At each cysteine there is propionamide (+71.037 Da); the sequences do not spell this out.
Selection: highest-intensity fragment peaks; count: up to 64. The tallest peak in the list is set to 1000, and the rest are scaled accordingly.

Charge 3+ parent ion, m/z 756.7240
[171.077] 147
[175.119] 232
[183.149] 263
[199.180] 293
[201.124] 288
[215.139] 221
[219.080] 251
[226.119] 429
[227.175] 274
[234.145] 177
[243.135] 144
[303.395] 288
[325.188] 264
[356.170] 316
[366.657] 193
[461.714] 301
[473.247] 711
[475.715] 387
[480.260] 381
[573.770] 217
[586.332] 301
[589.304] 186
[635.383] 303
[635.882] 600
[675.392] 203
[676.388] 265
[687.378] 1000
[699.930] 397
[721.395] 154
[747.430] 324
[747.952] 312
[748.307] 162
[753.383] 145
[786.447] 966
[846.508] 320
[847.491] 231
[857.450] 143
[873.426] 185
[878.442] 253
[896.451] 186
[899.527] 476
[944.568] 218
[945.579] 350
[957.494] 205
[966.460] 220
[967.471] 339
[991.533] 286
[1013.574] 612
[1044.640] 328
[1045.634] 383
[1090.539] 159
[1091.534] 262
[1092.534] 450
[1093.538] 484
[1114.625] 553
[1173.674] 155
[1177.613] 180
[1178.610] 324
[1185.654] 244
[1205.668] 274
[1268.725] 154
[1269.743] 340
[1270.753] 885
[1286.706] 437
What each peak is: -
Potential peptides: unknown

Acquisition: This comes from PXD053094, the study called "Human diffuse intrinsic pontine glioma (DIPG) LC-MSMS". Source organism: Homo sapiens. The sample: material: anti-Flag immunoprecipitate from whole-cell lysate; extract: Flag affinity pull-down, SDS-PAGE gel bands. The digesting enzyme was trypsin. The measurements used Q Exactive HF as the mass spectrometer and HCD for fragmentation.